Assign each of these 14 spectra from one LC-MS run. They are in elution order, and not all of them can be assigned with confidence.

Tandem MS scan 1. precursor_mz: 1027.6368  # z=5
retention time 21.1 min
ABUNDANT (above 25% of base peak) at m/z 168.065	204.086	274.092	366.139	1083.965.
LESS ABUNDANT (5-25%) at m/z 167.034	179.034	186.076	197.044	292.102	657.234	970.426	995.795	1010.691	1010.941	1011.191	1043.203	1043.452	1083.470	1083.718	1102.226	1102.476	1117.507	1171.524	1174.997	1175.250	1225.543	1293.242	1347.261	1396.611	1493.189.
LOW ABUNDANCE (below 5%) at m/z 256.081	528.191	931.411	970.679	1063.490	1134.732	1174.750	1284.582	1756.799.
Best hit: no peptide assigned

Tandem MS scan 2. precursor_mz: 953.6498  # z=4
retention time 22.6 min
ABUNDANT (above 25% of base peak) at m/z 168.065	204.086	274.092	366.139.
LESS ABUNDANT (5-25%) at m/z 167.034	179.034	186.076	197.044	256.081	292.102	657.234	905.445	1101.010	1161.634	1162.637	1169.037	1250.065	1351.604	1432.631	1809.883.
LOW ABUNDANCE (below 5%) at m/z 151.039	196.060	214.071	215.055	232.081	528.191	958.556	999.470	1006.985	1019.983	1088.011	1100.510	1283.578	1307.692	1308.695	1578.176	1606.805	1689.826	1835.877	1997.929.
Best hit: no reliable match

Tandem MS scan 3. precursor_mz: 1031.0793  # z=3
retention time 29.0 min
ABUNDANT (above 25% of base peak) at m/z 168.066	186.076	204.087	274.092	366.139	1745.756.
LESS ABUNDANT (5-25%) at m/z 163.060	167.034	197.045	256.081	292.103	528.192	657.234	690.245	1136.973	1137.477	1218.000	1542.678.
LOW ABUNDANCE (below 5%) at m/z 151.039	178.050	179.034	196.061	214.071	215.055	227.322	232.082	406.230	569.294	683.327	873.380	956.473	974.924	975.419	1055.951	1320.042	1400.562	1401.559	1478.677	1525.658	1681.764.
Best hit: no confident match

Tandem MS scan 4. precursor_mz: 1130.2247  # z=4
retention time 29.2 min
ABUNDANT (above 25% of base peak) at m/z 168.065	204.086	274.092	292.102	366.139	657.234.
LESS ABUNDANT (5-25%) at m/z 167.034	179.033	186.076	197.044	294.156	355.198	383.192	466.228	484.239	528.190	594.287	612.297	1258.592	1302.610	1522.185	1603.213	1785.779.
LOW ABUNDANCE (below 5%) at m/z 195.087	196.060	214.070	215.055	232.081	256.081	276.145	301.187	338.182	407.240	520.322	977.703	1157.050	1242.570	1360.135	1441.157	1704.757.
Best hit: HGVIISSTVDTYEN[+2204.7724]GSSVEYR
Probability: 90%
What each peak is:
mz,ion
204.086,HexNAc
366.139,HexHexNAc
274.092,NeuAc-H2O
168.065,HexNAc-2H2O
657.234,HexHexNAcNeuAc
292.102,NeuAc
186.076,HexNAc-H2O
1258.592,Y1^2+
1522.185,Y4^2+
1603.213,Y5^2+
294.156,b(3)
528.190,Hex2HexNAc
195.087,b(2)
1441.157,Y3^2+
520.322,b(5)
407.240,b(4)
1157.050,Y0^2+
1360.135,Y2^2+
276.145,b(3)-18
338.182,y(2)

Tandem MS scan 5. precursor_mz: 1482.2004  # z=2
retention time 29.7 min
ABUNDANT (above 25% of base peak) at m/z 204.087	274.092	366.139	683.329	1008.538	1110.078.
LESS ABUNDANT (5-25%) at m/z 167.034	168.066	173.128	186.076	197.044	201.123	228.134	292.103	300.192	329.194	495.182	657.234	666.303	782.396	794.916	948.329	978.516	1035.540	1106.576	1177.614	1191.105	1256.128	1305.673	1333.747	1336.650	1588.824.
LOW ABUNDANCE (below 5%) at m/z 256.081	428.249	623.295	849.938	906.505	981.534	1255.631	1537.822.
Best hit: TVVQPSVGAAAGPVVPPC[+57.0215]PGR + O-linked sugar of composition HexNAc1Hex1NeuAc2 (+947.323 Da) (site open)
Probability: 90%
What each peak is:
mz,ion
683.329,y(6)
204.087,HexNAc
274.092,NeuAc-H2O
1110.078,Y1^2+
1008.538,Y0^2+
366.139,HexHexNAc
186.076,HexNAc-H2O
292.103,NeuAc
168.066,HexNAc-2H2O
1588.824,y(17)
657.234,HexHexNAcNeuAc
1035.540,y(10)
1305.673,y(14)
1333.747,b(15)
201.123,b(2)
1106.576,y(11)
666.303,y(6)-17
978.516,y(9)
794.916,y(17)^2+
173.128,a(2)
228.134,VQ internal
782.396,y(7)
1177.614,y(12)
329.194,y(3)
300.192,b(3)
428.249,b(4)
981.534,b(11)
849.938,y(18)-18^2+

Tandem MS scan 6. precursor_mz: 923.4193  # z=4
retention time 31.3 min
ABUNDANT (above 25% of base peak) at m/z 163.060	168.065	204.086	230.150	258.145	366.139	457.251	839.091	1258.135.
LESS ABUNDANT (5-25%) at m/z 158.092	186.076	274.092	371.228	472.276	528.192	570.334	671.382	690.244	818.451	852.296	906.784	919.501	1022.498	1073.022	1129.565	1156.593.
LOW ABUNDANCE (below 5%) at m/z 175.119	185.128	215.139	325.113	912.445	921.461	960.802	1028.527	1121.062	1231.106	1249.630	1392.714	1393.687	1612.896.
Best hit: none found

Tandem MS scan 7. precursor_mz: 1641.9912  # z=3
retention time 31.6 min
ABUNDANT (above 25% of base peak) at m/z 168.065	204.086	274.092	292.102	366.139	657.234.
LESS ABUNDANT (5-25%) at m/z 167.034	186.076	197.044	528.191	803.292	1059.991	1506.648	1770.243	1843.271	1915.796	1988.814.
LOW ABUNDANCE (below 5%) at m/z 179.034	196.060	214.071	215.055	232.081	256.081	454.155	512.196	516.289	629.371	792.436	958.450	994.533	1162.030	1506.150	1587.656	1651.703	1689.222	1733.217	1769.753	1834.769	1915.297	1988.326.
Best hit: QDQC[+57.0215]IYN[+3007.0580]TTYLNVQR picked at isotope +1
Probability: 90%
What each peak is:
mz,ion
204.086,HexNAc
366.139,HexHexNAc
274.092,NeuAc-H2O
168.065,HexNAc-2H2O
657.234,HexHexNAcNeuAc
292.102,NeuAc
186.076,HexNAc-H2O
1059.991,Y1^2+
528.191,Hex2HexNAc
629.371,y(5)
516.289,y(4)
512.196,HexHexNAcFuc
792.436,y(6)
958.450,Y0^2+
994.533,y(8)

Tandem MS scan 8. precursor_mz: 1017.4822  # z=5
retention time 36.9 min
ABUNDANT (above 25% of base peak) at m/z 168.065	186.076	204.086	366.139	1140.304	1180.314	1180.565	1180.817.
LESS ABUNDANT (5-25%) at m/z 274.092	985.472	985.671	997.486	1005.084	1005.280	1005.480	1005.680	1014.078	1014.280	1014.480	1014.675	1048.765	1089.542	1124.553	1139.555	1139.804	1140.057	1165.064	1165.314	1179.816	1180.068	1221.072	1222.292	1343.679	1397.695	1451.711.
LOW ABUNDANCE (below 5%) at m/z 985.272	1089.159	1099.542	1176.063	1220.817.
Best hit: no confident match

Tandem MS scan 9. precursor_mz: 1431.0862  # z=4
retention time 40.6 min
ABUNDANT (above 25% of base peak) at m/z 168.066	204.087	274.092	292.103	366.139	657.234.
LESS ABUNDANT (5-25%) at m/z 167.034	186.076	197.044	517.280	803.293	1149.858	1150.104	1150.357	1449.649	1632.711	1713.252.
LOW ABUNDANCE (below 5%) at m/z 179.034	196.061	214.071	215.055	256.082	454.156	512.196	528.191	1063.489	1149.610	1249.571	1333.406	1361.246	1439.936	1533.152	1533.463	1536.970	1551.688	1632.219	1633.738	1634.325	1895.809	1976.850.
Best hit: no peptide assigned

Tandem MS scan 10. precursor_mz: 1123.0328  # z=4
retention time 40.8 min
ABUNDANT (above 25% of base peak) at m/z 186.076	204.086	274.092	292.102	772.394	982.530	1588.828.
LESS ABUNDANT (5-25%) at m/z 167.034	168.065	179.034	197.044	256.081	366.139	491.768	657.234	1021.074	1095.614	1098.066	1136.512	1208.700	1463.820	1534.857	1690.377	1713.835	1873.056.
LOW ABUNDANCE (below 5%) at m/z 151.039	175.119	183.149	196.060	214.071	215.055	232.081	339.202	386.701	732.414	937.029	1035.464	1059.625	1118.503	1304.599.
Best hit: not identified

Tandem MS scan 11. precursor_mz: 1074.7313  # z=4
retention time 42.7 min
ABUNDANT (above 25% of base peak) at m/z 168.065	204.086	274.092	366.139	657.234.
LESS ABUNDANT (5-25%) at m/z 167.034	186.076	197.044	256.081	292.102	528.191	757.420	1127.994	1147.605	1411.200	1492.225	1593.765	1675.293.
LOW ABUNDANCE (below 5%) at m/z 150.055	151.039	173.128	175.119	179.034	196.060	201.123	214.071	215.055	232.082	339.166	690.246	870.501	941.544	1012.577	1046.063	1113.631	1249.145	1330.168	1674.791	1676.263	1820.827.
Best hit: GFGVAIVGN[+2204.7724]YTAALPTEAALR
Probability: 90%
What each peak is:
mz,ion
204.086,HexNAc
366.139,HexHexNAc
274.092,NeuAc-H2O
168.065,HexNAc-2H2O
657.234,HexHexNAcNeuAc
186.076,HexNAc-H2O
292.102,NeuAc
757.420,y(7)
1147.605,Y1^2+
1411.200,Y4^2+
1492.225,Y5^2+
528.191,Hex2HexNAc
870.501,y(8)
1113.631,y(11)
941.544,y(9)
175.119,y(1)
1012.577,y(10)
1249.145,Y2^2+
1330.168,Y3^2+
1046.063,Y0^2+

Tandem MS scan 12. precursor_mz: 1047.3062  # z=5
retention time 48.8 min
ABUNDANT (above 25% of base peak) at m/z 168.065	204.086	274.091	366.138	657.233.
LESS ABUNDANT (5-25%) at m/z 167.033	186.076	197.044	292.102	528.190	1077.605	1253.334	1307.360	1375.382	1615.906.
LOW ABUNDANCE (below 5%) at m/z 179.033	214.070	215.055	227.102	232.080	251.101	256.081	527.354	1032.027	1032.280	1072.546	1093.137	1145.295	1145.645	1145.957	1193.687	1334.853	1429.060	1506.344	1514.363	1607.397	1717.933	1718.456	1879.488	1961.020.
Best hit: not identified

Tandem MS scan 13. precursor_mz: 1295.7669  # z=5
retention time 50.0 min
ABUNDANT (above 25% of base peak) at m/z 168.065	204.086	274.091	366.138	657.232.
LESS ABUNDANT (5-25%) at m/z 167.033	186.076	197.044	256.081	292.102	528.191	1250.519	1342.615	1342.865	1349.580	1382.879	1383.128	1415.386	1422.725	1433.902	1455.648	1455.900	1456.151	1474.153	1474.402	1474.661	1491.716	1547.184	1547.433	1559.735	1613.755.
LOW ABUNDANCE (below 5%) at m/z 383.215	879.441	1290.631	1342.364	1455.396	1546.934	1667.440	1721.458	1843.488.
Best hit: none found

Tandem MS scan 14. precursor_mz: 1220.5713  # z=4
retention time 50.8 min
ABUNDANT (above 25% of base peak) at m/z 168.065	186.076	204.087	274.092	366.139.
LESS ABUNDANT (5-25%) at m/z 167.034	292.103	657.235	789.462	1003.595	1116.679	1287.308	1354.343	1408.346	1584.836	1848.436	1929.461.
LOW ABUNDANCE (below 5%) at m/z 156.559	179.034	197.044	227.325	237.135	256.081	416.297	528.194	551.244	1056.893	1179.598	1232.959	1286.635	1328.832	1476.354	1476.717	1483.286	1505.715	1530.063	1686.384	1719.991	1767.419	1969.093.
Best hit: VHN[+1913.6770]GSEILFSYFQDLVITLPFELRK
Probability: 90%
What each peak is:
mz,ion
204.087,HexNAc
366.139,HexHexNAc
168.065,HexNAc-2H2O
274.092,NeuAc-H2O
186.076,HexNAc-H2O
657.235,HexHexNAcNeuAc
292.103,NeuAc
1584.836,Y1^2+
789.462,y(6)
1003.595,y(8)
1929.461,Y5^2+
1848.436,Y4^2+
1116.679,y(9)
1328.832,y(11)
528.194,Hex2HexNAc
1686.384,Y2^2+
1969.093,y(16)
1483.286,Y0^2+
237.135,b(2)
1505.715,b(13)-17
1286.635,Y5^3+
1056.893,Y1^3+
416.297,y(3)

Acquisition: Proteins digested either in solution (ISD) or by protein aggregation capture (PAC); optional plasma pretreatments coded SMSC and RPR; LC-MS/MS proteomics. Sample conditions: material: plasma. Proteins were cut into peptides with trypsin. Peptide fragmentation: HCD.